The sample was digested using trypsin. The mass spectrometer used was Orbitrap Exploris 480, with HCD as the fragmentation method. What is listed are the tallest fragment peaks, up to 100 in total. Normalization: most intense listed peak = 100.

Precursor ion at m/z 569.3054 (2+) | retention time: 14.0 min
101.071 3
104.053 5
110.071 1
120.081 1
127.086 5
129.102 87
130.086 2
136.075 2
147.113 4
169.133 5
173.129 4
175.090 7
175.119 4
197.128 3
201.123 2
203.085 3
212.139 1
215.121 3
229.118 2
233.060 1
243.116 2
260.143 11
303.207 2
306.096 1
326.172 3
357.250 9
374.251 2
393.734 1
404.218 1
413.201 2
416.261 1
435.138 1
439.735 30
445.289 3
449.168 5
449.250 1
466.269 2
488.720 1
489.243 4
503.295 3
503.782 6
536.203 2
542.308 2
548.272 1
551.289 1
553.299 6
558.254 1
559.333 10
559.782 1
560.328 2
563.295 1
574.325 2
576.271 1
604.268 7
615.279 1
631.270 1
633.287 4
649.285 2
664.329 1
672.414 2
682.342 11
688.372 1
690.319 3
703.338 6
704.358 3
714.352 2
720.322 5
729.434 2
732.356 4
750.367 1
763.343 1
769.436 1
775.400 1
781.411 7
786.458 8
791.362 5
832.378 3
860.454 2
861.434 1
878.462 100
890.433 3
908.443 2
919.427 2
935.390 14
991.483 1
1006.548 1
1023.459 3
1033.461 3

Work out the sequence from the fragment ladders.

The precursor appears at m/z 569.3054 with charge 2+; its neutral mass is 1136.596 Da.

The y-ion series, read from the C-terminus, with a start of 19.018 (water plus a proton):
y1 147.113: +128.095 = K
y? 303.207: +156.094 = a gap that could be R, or G + V
y? 466.269: +163.062 = Y
y? 553.299: +87.030 = S
y? 682.342: +129.043 = E
y? 781.411: +99.069 = V
y? 878.462: +97.051 = P
y? 1006.548: +128.086 = K
Taking the last y ion from MH+ leaves 131.06 = M

Stepping through the b ions from the N-terminus, beginning from a proton (1.007):
b2 260.143: +259.136 = a gap that could be K + M
b? 991.483: +731.340 = a gap (residues unknown)
(MH+ - H2O) less the final b ion: 128.11 = K

Together the steps give MKPVESY<156.094>K, with each open stretch written as its mass.

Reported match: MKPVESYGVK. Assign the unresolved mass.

156.094: GV, 156.090 by calculation
Peptide mass: 1136.590 Da (calculated).

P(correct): 0.99
Peaks accounted for: [(104.053, "immonium M"), (129.102, "y1-H2O"), (130.086, "y1-NH3"), (136.075, "immonium Y"), (147.113, "y1"), (169.133, "PV-CO internal"), (197.128, "PV internal"), (201.123, "VE-CO internal"), (229.118, "VE internal"), (243.116, "b2-NH3"), (260.143, "b2"), (303.207, "y3"), (326.172, "PVE internal"), (413.201, "PVES internal"), (439.735, "y8^2+"), (466.269, "y4"), (503.782, "y9^2+"), (553.299, "y5"), (576.271, "PVESY internal"), (633.287, "PVESYG internal"), (664.329, "y6-H2O"), (682.342, "y6"), (781.411, "y7"), (860.454, "y8-H2O"), (861.434, "y8-NH3"), (878.462, "y8"), (991.483, "b9"), (1006.548, "y9")]